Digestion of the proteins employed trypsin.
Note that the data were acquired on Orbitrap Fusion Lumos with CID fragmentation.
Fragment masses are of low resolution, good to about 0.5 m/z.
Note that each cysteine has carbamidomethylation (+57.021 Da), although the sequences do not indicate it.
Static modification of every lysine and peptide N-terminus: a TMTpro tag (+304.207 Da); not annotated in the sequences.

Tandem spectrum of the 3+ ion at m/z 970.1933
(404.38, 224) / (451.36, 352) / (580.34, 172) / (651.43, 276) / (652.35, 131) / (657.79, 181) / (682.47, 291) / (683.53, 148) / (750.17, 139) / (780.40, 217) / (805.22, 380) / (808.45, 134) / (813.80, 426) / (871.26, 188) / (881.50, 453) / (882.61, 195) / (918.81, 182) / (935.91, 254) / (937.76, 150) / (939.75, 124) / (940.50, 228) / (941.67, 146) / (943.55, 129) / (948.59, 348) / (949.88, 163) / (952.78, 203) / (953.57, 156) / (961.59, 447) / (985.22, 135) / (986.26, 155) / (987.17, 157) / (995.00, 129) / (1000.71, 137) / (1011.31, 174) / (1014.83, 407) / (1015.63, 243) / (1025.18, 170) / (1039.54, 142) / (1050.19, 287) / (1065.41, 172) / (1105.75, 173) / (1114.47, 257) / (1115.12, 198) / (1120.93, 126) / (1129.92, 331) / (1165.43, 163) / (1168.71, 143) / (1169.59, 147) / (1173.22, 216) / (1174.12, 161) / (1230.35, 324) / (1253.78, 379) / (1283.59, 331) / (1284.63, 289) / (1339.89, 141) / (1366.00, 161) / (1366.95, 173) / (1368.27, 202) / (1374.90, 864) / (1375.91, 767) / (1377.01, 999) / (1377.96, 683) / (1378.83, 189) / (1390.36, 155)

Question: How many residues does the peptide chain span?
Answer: Residue count: 17.

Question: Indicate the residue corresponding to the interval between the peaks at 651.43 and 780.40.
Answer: Gap of 128.97 observed, consistent with residue mass 129.04 for glutamate (E).

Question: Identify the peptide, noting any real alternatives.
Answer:
* VYDEEVEDQALKTEAEK | secure

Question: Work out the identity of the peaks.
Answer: b1 404.38, y1 451.36, y2 580.34, y3 651.43, y3+i 652.35, b3 682.47, b3+i 683.53, y4 780.40, y9(2+) 813.80, y10(2+) 871.26, y5 881.50, y5+i 882.61, b5 940.50, b5+i 941.67, y12(2+) 985.22, b12(2+) 1014.83, b6 1039.54, b13(2+) 1065.41, y14(2+) 1114.47, b14(2+) 1129.92, b15(2+) 1165.43, b7 1168.71, b8 1283.59, b8+i 1284.63

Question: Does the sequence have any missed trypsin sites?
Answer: Yes, 1; the enzyme did not cut after K12.